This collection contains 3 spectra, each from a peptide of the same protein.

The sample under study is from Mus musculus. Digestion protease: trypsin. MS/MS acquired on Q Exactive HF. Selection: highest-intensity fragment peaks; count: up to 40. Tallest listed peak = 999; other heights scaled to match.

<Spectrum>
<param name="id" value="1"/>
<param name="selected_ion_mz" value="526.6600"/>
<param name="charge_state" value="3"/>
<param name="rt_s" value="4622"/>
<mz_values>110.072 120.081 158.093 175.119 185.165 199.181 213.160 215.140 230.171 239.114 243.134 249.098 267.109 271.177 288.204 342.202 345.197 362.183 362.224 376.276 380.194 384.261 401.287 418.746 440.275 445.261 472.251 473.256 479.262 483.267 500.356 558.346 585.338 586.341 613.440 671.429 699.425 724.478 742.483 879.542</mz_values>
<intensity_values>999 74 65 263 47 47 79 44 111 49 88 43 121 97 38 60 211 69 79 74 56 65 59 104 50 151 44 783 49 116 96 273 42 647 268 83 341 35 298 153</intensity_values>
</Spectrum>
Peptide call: (tmt)-DQLIHELVLLR
Confidence: 0.99
Other contenders: none
Annotation:
110.072  immonium H
158.093  y1-NH3
175.119  y1
185.165  internal LV-CO
213.160  internal LV
215.140  internal EL-CO
230.171  tag ion
239.114  internal HE-CO
243.134  internal EL
249.098  internal HE-H2O
267.109  internal HE
271.177  y2-NH3
288.204  y2
342.202  internal ELV
345.197  b1
362.183  internal IHE-H2O
380.194  internal IHE
384.261  y3-NH3
401.287  y3
418.746  b5 2+
440.275  y7 2+
445.261  a2
473.256  b2
479.262  internal HELV
483.267  b6 2+
500.356  y4
558.346  a3
586.341  b3
613.440  y5
671.429  a4
699.425  b4
724.478  y6-H2O
742.483  y6
879.542  y7

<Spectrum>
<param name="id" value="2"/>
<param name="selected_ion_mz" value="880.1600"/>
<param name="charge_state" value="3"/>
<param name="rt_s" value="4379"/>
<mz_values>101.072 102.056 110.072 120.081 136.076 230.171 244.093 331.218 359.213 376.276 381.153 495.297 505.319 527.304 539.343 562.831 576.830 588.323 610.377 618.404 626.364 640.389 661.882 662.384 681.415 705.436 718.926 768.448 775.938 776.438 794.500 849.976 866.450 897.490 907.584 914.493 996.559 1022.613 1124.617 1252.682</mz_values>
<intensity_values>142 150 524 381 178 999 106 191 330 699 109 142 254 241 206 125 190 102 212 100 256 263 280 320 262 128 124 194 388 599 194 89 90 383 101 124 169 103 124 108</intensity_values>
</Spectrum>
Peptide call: (tmt)-EPALQEVQQVHQDILAAYK(tmt)
Confidence: 0.99
Other contenders: none
Annotation:
101.072  immonium Q
102.056  immonium E
110.072  immonium H
136.076  immonium Y
230.171  tag ion
244.093  internal QD
331.218  a1
359.213  b1
376.276  y1
381.153  internal HQD
527.304  b3
539.343  y2
610.377  y3
640.389  b4
681.415  y4
768.448  b5
794.500  y5
866.450  b13 2+
897.490  b6
907.584  y6
996.559  b7
1022.613  y7
1124.617  b8
1252.682  b9

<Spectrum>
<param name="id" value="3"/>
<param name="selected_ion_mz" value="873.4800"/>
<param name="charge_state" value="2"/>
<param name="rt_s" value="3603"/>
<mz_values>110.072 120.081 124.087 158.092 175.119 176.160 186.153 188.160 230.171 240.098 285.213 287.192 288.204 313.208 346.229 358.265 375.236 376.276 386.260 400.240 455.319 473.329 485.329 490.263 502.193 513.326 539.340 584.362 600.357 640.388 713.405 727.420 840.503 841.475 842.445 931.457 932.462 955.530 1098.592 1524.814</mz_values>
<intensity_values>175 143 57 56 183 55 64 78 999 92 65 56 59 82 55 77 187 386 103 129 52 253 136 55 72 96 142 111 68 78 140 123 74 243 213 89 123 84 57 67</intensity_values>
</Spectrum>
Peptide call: (tmt)-M(ox)SLAEELSTYK(tmt)
Confidence: 0.99
Other contenders: none
Annotation:
230.171  tag ion
358.265  y1-H2O
376.276  y1
400.240  b2-CH4SO
513.326  b3-CH4SO
539.340  y2
584.362  b4-CH4SO
640.388  y3
713.405  b5-CH4SO
727.420  y4
840.503  y5
841.475  precursor-CH4SO 2+
842.445  b6-CH4SO
955.530  b7-CH4SO
1098.592  y7

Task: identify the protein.
Syncoilin (Sync, Q9EPM5).

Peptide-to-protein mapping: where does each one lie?
DQLIHELVLLR (183-193), EPALQEVQQVHQDILAAYK (194-212), MSLAEELSTYK (432-442).

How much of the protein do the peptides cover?
41 of 470 residues covered (9%).